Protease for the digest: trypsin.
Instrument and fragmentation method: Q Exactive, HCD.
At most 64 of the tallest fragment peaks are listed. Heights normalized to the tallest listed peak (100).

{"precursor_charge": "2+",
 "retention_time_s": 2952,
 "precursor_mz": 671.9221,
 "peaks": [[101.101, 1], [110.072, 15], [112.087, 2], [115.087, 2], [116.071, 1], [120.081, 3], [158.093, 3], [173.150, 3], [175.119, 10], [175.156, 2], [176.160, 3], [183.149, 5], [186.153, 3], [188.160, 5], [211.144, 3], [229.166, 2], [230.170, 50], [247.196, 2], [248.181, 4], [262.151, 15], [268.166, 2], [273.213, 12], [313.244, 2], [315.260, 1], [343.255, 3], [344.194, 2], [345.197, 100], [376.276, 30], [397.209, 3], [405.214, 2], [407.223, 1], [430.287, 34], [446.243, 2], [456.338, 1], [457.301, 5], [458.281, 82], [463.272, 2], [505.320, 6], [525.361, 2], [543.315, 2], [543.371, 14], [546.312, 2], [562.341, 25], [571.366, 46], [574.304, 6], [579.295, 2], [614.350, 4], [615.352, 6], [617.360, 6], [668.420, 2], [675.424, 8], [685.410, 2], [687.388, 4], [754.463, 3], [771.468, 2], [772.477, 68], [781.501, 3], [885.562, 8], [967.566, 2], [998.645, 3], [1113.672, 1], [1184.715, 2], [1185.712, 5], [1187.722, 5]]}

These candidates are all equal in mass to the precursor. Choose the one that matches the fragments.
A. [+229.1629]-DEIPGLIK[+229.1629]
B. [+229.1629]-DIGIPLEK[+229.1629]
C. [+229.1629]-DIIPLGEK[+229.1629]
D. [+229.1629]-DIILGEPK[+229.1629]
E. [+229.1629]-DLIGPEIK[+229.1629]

The answer is C, [+229.1629]-DIIPLGEK[+229.1629]. Ion types: b and y; matched: 4 for A, 7 for B, 13 for C, 8 for D and 8 for E.

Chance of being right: 0.99
Assigned peaks:
376.28,y1+
505.32,y2+
562.34,y3+
675.42,y4+
772.48,y5+
885.56,y6+
998.65,y7+
345.20,b1+
458.28,b2+
571.37,b3+
668.42,b4+
781.50,b5+
967.57,b7+
754.46,y5-H2O+
430.29,a2+
543.37,a3+
183.15,internal IP-CO
211.14,internal IP
268.17,internal PLG
397.21,internal PLGE
230.17,intact tag